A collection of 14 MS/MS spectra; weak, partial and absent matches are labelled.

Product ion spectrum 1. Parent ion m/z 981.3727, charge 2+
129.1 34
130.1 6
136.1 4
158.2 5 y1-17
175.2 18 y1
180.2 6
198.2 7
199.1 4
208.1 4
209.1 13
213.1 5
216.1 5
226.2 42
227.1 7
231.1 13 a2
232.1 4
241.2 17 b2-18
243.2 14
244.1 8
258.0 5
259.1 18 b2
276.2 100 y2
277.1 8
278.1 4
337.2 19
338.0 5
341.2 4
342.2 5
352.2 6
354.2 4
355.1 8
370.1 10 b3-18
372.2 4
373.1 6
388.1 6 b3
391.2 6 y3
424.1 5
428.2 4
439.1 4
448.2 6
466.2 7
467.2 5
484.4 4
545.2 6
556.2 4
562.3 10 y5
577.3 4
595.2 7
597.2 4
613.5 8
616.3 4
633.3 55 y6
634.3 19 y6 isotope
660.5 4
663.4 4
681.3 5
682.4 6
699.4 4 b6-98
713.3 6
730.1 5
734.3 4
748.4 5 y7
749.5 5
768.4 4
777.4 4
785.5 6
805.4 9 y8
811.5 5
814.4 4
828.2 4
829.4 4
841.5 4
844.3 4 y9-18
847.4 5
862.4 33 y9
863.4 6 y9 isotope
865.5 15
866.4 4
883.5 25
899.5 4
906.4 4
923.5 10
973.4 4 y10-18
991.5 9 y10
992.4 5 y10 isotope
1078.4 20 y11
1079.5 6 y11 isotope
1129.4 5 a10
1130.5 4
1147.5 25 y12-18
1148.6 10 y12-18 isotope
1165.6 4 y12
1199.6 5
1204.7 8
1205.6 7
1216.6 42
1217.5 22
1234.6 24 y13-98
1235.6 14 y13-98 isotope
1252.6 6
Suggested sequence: EEENKS[Phospho]SSEGGDAGNDTR [fair, 75%]; else EEENKSS[Phospho]SEGGDAGNDTR [speculative, 20%]
The peaks do not settle the modification site.

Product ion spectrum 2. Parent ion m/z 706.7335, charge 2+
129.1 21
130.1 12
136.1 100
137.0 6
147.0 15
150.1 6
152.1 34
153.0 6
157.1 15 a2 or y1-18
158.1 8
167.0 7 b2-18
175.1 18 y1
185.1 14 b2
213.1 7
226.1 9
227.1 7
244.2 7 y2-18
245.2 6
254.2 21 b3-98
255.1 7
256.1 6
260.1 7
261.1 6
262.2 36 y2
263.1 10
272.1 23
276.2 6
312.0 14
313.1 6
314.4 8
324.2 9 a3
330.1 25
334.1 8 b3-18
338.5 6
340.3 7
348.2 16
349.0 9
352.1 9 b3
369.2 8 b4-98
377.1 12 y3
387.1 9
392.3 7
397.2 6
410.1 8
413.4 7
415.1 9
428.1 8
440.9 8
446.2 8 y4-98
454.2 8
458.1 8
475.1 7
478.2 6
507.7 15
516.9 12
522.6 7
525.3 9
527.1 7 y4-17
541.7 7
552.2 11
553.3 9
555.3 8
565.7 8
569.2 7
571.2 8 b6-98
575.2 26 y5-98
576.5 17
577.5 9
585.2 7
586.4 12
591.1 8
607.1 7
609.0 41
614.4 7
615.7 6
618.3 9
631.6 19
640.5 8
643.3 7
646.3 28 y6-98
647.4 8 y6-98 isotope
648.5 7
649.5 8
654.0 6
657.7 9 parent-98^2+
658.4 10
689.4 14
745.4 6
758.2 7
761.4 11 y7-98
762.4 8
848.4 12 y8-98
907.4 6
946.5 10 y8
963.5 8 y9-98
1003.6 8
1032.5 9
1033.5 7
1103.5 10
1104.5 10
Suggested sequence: LAS[Phospho]DSDAES[Phospho]DSR [good, 95%]
Chemical formula: C47H79N15O31P2 | Order taken from the database: L1-A2, S5-S9

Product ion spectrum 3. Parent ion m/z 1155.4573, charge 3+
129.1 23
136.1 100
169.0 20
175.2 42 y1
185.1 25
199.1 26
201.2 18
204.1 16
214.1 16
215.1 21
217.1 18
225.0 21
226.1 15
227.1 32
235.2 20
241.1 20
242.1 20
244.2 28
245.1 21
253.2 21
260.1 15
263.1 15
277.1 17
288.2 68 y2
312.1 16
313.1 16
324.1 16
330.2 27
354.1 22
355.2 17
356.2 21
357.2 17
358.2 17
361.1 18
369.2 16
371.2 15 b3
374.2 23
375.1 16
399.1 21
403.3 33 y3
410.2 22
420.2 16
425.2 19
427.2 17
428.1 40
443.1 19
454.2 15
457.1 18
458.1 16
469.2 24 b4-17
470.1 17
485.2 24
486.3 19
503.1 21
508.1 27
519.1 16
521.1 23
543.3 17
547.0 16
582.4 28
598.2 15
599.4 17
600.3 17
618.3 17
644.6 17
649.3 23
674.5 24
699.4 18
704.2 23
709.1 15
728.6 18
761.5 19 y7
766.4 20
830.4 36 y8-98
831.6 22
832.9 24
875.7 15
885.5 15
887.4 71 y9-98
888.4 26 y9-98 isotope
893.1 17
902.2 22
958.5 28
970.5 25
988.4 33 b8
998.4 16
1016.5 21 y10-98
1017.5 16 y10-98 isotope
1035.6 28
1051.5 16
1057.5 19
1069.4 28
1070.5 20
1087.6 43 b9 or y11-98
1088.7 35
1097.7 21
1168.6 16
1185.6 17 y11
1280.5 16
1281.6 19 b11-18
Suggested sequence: QLEDEEEDVVIEDFEEDSEAEGS[Phospho]GGEDDIR [fair, 80%]; else QLEDEEEDVVIEDFEEDS[Phospho]EAEGSGGEDDIR [speculative, 15%]
The peaks do not settle the modification site.

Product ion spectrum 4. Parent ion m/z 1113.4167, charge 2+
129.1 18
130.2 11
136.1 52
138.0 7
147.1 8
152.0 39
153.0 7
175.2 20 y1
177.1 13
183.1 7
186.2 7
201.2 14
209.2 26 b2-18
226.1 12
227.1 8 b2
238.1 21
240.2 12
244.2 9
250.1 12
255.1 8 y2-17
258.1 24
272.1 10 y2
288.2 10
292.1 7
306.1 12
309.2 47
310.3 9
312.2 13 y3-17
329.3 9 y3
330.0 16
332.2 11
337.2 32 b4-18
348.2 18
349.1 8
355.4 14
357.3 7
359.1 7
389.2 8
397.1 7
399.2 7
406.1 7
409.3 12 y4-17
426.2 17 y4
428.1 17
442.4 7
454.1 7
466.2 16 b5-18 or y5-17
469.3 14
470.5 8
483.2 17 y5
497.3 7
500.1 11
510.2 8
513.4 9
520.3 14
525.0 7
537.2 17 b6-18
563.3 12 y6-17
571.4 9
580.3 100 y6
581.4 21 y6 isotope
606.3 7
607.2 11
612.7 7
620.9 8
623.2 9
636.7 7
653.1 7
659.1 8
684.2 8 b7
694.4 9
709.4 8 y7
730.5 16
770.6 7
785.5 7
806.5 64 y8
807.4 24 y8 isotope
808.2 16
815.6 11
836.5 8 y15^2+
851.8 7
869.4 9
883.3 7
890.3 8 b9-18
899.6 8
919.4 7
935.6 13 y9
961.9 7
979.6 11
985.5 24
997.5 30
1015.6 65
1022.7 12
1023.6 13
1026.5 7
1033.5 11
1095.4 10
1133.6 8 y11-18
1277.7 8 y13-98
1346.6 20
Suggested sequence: EPGAEAES[Phospho]GS[Phospho]ESEPEPGPGPR [tentative, 60%]; else EPGAEAES[Phospho]GSES[Phospho]EPEPGPGPR [speculative, 35%]
The peaks do not settle the modification site.

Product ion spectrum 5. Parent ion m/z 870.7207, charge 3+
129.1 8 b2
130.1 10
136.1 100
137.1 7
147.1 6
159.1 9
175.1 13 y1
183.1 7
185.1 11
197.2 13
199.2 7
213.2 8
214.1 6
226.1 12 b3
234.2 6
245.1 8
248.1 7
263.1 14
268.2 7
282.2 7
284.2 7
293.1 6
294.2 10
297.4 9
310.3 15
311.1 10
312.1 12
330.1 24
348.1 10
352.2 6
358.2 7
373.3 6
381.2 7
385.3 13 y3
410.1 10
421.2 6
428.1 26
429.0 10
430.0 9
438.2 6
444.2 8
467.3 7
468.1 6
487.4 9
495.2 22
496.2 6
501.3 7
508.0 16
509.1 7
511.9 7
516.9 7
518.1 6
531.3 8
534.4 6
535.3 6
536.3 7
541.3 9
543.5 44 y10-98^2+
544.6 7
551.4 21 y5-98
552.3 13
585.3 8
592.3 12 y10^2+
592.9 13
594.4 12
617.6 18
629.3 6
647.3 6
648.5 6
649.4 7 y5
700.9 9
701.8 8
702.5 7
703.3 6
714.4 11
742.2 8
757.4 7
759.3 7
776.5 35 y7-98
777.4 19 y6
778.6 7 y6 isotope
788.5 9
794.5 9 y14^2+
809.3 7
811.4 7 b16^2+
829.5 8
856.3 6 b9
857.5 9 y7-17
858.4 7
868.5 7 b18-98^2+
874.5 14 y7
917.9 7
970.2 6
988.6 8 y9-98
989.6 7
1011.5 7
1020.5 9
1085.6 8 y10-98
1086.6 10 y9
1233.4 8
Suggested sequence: GAPAPS[Phospho]PPTS[Phospho]PPPLPPDPQPS[Phospho]PLR [fair, 75%]; else GAPAPS[Phospho]PPT[Phospho]SPPPLPPDPQPS[Phospho]PLR [speculative, 10%]; else GAPAPSPPT[Phospho]S[Phospho]PPPLPPDPQPS[Phospho]PLR [speculative, 10%]
The peaks do not settle the modification site.

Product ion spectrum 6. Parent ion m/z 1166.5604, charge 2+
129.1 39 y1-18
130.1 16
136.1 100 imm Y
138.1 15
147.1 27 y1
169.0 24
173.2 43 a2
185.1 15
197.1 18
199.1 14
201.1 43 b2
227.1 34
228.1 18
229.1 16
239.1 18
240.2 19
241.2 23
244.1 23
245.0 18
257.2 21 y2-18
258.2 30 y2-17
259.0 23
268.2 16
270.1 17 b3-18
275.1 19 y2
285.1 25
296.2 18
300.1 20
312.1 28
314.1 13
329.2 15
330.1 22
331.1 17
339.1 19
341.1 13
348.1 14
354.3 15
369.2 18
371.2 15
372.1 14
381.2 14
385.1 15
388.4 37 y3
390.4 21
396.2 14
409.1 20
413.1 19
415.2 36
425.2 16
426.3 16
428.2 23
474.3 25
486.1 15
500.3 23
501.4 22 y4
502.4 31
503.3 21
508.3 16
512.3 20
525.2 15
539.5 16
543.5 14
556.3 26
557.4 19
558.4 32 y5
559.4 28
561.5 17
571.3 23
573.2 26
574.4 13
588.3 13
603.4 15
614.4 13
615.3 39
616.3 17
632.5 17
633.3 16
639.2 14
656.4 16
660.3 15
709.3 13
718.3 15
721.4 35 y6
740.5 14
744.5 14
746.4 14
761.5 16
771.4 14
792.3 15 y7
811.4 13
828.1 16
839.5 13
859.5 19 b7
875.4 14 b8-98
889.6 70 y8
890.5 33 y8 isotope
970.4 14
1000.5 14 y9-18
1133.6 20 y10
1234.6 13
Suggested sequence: SLSQS[Phospho]FENLLDEPAYGLIQK [tentative, 45%]; else SLS[Phospho]QSFENLLDEPAYGLIQK [tentative, 45%]; else S[Phospho]LSQSFENLLDEPAYGLIQK [speculative, 10%]
The peaks do not settle the modification site.

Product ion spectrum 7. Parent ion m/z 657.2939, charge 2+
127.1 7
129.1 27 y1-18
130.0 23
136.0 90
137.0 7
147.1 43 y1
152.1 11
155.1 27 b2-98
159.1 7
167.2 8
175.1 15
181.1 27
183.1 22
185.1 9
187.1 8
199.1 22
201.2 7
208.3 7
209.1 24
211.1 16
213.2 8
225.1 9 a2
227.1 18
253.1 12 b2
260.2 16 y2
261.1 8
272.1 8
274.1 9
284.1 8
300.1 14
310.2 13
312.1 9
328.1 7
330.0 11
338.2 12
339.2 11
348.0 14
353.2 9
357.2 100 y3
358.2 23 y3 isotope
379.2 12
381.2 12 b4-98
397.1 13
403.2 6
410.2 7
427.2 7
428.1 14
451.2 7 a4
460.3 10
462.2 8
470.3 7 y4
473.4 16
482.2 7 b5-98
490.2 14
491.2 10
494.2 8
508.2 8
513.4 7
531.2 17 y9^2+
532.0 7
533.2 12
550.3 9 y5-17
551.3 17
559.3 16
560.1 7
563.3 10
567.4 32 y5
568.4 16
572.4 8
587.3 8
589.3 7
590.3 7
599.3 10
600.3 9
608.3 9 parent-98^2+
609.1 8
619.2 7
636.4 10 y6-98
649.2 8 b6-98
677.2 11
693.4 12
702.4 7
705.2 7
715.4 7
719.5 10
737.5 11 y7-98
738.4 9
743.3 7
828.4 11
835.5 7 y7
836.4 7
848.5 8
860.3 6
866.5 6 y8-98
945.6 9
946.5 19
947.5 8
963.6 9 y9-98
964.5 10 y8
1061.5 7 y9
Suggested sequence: AT[Phospho]PETS[Phospho]PLPLK [good, 90%]; else AT[Phospho]PET[Phospho]SPLPLK [speculative, 10%]
The peaks do not settle the modification site.
Chemical formula: C52H90N12O23P2 | Order taken from the database: A1-T2, T5-S6

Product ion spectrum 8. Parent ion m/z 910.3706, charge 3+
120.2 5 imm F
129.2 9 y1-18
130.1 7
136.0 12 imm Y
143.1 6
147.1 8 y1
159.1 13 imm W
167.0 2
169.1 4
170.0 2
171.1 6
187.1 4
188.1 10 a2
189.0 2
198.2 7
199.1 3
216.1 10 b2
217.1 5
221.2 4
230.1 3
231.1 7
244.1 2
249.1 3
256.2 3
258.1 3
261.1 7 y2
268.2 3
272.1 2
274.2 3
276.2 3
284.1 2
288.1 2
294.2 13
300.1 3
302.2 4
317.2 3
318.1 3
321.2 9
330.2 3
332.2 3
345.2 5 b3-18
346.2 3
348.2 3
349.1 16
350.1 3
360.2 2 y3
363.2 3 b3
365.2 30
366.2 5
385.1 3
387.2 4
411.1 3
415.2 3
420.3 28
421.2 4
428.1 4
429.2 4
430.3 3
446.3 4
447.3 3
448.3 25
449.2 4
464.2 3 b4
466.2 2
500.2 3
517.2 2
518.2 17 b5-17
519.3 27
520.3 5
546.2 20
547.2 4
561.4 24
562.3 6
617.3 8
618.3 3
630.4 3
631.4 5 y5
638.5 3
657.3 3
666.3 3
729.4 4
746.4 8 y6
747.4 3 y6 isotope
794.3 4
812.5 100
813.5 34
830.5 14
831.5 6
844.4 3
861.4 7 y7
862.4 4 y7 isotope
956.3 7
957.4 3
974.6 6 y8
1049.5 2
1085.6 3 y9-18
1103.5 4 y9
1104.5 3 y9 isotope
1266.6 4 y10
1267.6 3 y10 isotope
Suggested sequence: NTFTAWSEEDS[Phospho]DYEIDDRDVNK [tentative, 55%]; else NTFTAWS[Phospho]EEDSDYEIDDRDVNK [tentative, 40%]
The peaks do not settle the modification site.

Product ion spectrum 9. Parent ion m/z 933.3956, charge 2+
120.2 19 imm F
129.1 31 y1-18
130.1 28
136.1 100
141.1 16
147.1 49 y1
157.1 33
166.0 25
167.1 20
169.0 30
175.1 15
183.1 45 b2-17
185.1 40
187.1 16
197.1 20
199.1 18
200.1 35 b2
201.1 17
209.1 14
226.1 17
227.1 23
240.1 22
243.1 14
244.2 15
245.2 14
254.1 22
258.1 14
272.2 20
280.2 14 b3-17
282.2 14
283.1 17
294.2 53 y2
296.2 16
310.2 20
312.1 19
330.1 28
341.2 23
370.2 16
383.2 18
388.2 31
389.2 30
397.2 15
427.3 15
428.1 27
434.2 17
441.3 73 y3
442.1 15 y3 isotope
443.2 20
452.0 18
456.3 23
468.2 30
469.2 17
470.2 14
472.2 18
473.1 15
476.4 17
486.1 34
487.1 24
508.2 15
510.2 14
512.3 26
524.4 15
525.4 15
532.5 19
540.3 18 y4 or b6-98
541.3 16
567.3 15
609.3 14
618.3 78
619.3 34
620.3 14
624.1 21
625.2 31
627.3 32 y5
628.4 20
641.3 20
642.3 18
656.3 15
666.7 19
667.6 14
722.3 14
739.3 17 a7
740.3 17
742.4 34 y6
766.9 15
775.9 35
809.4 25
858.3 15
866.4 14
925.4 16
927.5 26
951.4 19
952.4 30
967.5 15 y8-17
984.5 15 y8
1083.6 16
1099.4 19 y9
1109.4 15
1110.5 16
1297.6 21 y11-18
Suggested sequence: AQPS[Phospho]SSEDELDSVFFK [tentative, 40%]; else AQPSSS[Phospho]EDELDSVFFK [speculative, 30%]; else AQPSS[Phospho]SEDELDSVFFK [speculative, 25%]
The peaks do not settle the modification site.

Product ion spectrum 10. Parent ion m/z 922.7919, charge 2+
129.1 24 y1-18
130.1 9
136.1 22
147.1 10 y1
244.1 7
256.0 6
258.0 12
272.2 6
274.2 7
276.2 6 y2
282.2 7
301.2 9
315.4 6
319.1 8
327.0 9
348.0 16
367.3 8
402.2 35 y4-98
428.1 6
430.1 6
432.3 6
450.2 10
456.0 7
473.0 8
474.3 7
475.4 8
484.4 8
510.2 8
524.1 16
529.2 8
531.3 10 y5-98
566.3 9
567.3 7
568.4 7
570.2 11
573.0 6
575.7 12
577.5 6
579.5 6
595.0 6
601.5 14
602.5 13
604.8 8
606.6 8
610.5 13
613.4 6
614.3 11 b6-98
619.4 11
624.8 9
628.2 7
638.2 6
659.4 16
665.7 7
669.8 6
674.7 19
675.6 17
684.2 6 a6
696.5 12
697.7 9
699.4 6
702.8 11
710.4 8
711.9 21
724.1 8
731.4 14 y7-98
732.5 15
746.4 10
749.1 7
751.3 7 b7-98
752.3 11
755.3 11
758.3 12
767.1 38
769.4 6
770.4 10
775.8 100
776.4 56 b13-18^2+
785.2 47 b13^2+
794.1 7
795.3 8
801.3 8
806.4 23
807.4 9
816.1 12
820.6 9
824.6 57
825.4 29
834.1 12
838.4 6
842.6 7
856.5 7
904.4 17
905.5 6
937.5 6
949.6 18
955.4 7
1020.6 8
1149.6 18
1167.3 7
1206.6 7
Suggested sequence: S[Phospho]DEGSRHS[Phospho]EAEGS[Phospho]EK [fair, 75%]; else S[Phospho]DEGS[Phospho]RHSEAEGS[Phospho]EK [speculative, 20%]
The peaks do not settle the modification site.

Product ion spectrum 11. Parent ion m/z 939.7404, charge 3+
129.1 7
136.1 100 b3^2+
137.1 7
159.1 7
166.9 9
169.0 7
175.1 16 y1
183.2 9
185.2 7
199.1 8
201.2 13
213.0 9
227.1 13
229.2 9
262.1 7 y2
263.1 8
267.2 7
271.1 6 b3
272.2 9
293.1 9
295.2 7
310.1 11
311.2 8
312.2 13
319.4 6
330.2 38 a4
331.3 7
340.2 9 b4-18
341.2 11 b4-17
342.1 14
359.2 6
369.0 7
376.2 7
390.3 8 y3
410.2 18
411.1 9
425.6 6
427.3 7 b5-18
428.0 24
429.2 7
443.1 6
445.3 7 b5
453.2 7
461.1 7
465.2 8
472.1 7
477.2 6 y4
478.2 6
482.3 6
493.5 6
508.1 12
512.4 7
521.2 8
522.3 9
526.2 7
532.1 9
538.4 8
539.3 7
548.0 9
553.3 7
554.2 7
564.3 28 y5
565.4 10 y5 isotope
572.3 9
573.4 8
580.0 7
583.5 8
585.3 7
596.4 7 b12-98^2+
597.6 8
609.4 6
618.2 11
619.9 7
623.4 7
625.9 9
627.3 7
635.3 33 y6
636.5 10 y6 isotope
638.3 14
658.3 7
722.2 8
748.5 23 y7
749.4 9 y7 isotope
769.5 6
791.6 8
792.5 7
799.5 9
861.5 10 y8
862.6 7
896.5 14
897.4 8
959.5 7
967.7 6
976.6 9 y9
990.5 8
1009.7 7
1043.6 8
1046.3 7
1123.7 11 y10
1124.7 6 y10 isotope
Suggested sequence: AAQSSVTAS[Phospho]PQT[Phospho]EEFFDLIASSQSR [tentative, 40%]; else AAQSSVT[Phospho]AS[Phospho]PQTEEFFDLIASSQSR [speculative, 35%]; else AAQSS[Phospho]VTAS[Phospho]PQTEEFFDLIASSQSR [speculative, 10%]; else AAQS[Phospho]SVTAS[Phospho]PQTEEFFDLIASSQSR [speculative, 5%]
The peaks do not settle the modification site.

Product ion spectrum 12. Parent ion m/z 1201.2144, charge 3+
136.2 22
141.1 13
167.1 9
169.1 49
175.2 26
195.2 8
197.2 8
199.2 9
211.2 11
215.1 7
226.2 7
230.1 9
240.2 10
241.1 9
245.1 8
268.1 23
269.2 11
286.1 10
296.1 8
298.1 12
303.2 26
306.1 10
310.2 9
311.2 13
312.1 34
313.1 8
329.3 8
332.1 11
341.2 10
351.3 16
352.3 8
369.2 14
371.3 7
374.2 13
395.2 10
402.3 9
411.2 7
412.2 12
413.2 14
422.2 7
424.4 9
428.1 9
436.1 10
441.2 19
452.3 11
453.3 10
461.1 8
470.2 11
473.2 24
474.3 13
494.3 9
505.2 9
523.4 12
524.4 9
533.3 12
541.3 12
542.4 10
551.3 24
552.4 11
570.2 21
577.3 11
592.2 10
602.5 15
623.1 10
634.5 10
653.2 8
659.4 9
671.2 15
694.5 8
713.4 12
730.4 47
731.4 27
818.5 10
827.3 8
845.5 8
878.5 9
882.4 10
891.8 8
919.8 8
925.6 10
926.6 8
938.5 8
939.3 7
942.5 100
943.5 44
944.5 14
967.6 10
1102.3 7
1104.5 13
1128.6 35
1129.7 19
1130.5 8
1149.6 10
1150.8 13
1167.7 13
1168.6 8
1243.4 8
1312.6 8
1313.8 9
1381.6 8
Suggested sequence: no peptide assigned

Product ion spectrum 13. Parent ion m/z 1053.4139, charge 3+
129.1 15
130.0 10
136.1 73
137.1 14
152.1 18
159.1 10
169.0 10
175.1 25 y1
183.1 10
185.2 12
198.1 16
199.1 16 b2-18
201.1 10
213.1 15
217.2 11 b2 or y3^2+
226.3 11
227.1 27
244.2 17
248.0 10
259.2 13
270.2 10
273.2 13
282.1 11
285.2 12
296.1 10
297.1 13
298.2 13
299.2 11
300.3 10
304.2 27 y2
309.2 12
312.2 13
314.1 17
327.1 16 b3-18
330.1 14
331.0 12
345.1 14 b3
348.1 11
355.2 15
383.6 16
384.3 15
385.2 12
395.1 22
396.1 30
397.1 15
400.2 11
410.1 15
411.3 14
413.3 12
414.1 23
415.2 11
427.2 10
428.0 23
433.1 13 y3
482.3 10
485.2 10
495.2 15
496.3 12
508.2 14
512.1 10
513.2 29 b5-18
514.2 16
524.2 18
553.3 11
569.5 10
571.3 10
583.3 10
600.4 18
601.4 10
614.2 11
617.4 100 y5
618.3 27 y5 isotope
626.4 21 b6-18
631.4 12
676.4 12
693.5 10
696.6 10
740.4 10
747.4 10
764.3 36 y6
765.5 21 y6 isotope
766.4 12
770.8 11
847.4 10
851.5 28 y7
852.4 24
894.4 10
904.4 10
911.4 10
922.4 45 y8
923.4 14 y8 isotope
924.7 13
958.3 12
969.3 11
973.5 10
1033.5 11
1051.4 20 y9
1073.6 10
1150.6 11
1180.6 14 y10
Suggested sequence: ESQSVLIADGDGS[Phospho]EVS[Phospho]DEEEASFPSEER [fair, 75%]; else ESQS[Phospho]VLIADGDGSEVS[Phospho]DEEEASFPSEER [speculative, 5%]; else ESQS[Phospho]VLIADGDGS[Phospho]EVSDEEEASFPSEER [speculative, 5%]
The peaks do not settle the modification site.

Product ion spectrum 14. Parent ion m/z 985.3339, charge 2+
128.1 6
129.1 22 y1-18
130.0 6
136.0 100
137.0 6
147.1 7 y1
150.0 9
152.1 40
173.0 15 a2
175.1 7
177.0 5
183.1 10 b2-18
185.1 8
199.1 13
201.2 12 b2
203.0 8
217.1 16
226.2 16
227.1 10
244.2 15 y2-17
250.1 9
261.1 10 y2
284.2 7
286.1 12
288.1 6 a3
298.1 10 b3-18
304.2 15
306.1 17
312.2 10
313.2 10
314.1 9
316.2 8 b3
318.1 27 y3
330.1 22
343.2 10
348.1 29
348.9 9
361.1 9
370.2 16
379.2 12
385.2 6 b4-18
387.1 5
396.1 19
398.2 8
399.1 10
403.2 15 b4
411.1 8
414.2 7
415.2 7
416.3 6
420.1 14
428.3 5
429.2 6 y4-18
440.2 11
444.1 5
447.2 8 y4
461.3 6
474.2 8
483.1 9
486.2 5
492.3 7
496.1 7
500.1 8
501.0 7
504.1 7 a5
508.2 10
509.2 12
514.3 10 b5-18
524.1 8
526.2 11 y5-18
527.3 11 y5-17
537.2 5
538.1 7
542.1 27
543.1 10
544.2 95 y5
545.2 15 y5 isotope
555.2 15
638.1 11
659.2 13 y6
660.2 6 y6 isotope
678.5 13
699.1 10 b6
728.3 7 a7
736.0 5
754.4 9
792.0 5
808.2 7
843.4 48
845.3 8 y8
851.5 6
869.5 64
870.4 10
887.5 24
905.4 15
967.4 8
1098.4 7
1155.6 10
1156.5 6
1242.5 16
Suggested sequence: VTDSES[Phospho]GDSS[Phospho]GEDPEGNK [speculative, 25%]; else VTDSES[Phospho]GDS[Phospho]SGEDPEGNK [speculative, 25%]; else VTDS[Phospho]ESGDSS[Phospho]GEDPEGNK [speculative, 15%]; else VTDS[Phospho]ESGDS[Phospho]SGEDPEGNK [speculative, 15%]
The peaks do not settle the modification site.

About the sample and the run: Sample from Mus musculus. Instrument: Orbitrap Fusion Lumos. Fragment m/z values are accurate only to about 0.5.